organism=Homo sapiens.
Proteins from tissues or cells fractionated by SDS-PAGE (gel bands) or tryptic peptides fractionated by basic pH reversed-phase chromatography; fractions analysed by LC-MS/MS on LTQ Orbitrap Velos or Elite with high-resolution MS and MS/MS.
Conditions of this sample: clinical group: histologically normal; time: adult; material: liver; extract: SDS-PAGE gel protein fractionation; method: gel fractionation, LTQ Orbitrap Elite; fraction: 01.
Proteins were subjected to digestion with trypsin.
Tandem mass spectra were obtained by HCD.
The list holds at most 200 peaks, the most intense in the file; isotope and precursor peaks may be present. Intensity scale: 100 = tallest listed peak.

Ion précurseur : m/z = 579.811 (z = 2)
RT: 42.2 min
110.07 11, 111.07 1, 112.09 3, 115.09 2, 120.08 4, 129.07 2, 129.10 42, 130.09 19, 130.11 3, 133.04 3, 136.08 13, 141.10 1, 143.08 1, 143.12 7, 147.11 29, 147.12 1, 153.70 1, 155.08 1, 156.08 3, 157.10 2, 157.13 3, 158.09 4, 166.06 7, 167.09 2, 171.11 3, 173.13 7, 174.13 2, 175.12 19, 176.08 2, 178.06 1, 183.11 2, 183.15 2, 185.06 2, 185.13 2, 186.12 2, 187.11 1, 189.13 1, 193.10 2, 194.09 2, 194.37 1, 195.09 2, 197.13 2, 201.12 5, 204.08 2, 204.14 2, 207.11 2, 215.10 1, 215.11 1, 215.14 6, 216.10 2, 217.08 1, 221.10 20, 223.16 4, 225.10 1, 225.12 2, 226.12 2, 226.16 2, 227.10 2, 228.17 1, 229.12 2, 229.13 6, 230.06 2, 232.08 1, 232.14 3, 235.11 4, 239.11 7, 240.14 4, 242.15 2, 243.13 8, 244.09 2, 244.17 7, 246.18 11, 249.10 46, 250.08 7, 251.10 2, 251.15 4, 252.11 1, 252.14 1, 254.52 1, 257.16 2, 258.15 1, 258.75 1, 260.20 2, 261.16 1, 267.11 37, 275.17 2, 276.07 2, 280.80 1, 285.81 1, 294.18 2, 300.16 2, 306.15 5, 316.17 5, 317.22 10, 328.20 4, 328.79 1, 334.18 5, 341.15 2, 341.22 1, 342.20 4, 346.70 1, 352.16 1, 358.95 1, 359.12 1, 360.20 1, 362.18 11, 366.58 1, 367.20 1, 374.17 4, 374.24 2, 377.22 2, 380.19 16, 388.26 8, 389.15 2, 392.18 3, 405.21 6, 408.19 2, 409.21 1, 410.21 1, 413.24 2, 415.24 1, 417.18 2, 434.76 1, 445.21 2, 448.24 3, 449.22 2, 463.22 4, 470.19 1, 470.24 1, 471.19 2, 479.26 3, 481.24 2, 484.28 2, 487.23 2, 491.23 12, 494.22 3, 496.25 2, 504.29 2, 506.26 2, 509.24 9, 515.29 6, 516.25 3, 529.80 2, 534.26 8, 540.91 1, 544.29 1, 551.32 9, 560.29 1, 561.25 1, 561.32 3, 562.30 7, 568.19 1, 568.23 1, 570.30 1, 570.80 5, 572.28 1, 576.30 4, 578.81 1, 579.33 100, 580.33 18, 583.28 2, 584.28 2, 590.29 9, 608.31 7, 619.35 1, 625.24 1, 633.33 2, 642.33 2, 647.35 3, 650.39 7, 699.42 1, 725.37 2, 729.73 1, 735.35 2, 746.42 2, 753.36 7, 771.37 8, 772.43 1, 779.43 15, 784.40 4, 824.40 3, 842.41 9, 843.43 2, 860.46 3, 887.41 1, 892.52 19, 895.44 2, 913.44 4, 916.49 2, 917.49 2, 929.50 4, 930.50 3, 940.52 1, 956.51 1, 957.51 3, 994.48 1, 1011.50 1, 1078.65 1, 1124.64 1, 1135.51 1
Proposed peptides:
1) EHLEVYAAVK - 85%
2) Q[+0.9840]HLEVYAAVK - 5%
The fragments do not clearly separate these candidates.
Modified residues: none; Molecular formula: C53H83N13O16; Theoretical neutral mass: 1157.6081 Da; Cleavages seen: 9 of 9
Marked peaks (top candidate): 147.11 y1, 246.18 y2, 317.22 y3, 388.26 y4, 551.32 y5, 650.39 y6, 779.43 y7, 892.52 y8, 515.29 y9(2+), 267.11 b2, 380.19 b3, 509.24 b4, 608.31 b5, 771.37 b6, 842.41 b7, 913.44 b8, 129.10 y1-18, 130.09 y1-17, 228.17 y2-18, 249.10 b2-18, 362.18 b3-18, 491.23 b4-18, 590.29 b5-18, 753.36 b6-18, 824.40 b7-18, 895.44 b8-18, 239.11 a2, 481.24 a4, 570.80 parent-18(2+), 115.09 int AA-28, 143.08 int AA, 143.12 int AV-28, 171.11 int AV, 201.12 int EV-28, 207.11 int YA-28, 215.14 int LE-28, 223.16 int HL-28, 225.12 int LE-18, 229.12 int EV, 235.11 int YA, 242.15 int AAV, 243.13 int LE, 251.15 int HL, 306.15 int YAA, 334.18 int VYA, 342.20 int LEV, 374.17 int EVY-18, 392.18 int EVY, 405.21 int VYAA, 463.22 int EVYA, 479.26 int HLEV, 110.07 imm(H), 136.08 imm(Y), 111.07 imm(H) isotope, 130.11 y1-18 isotope